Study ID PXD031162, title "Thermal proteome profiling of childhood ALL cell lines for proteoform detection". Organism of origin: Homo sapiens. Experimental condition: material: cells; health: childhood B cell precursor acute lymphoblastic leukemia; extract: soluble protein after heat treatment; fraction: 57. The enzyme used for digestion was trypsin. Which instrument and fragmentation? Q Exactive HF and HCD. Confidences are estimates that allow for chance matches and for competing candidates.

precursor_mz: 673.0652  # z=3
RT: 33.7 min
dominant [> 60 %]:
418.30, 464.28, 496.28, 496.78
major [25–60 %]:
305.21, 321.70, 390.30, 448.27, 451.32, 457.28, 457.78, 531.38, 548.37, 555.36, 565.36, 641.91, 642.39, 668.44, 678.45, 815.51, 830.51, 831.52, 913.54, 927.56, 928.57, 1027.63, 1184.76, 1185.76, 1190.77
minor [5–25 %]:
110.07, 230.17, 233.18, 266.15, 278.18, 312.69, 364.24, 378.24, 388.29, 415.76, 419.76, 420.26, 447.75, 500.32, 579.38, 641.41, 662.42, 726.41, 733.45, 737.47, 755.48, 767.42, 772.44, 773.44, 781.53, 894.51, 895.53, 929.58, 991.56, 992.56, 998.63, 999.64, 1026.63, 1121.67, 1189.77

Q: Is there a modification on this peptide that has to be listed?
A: Reportable modification: yes; a TMTpro tag on the N-terminus, oxidation on M11 and a TMTpro tag on K13.

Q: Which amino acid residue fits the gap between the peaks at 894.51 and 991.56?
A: That is a gap of 97.05, so it matches proline (P) (residue mass 97.05).

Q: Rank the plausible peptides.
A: [TMTpro]-IHSITGLPPAM[Oxidation]QK[TMTpro]
Probability: 0.99

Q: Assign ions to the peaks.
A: 418.30 b1; 496.78 y6 2+ iso1; 464.28 y6-CH4SO 2+; 496.28 y6 2+; 321.70 b3 2+; 451.32 y1; 457.78 b6 2+ iso1; 457.28 b6 2+; 928.57 y6-CH4SO iso1; 913.54 b6; 448.27 b6-H2O 2+; 927.56 y6-CH4SO; 555.36 b2; 642.39 b3; 305.21 cleaved tag; 830.51 y5-CH4SO; 1027.63 b7 iso1; 390.30 a1; 1026.63 b7; 579.38 y2; 999.64 a7 iso1; 278.18 b2 2+; 662.42 y3-CH4SO; 998.63 a7; 415.76 y5-CH4SO 2+; 895.53 b6-H2O; 312.69 b3-H2O 2+; 110.07 immonium H; 991.56 y6; 733.45 y4-CH4SO; 755.48 b4; 419.76 b5-H2O 2+; 894.51 y5; 266.15 internal PPA; 447.75 y5 2+; 726.41 y3; 737.47 b4-H2O; 378.24 b4 2+

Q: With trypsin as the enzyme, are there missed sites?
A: No.

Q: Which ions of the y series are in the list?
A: y1, y2, y3, y5 and y6.

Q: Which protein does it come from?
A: Ubiquitin domain-containing protein UBFD1 (UBFD1, O14562), residues 114 to 126.